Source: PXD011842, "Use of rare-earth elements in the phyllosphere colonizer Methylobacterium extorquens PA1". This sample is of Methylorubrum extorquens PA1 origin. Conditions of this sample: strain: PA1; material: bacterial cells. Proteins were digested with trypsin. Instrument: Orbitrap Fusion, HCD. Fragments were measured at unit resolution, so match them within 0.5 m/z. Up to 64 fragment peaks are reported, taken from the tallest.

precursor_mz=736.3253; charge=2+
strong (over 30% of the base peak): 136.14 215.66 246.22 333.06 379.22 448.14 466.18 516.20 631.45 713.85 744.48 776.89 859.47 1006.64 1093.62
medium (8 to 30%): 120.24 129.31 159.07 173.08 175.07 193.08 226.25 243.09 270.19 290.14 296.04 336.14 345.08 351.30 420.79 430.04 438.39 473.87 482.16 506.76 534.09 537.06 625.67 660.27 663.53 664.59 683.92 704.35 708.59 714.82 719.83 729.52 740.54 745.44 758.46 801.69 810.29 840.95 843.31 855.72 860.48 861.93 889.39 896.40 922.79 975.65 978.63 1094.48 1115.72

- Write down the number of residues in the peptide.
  The peptide has 13 residues.

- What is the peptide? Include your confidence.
  1. (carb)-DGYSFDIDQAAAR (0.90)

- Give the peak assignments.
  * 120.24 = Imm-F
* 136.14 = Imm-Y
* 159.07 = b1
* 175.07 = y1
* 246.22 = y2
* 379.22 = b3
* 448.14 = b4-H2O
* 466.18 = b4
* 516.20 = y5
* 631.45 = y6
* 744.48 = y7
* 745.44 = y7 isotope
* 859.47 = y8
* 860.48 = y8 isotope
* 1006.64 = y9
* 1093.62 = y10
* 1094.48 = y10 isotope

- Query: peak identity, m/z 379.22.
  The ion observed at m/z 379.22 is b3. It represents the first 3 residues (DGY), charge 1+.

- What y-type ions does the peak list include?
  y1, y2, y5, y6, y7, y8, y9 and y10.

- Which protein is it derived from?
  Proline--tRNA ligase (proS, A9W1L5), residues 159 to 171.

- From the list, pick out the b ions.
  b1, b3 and b4.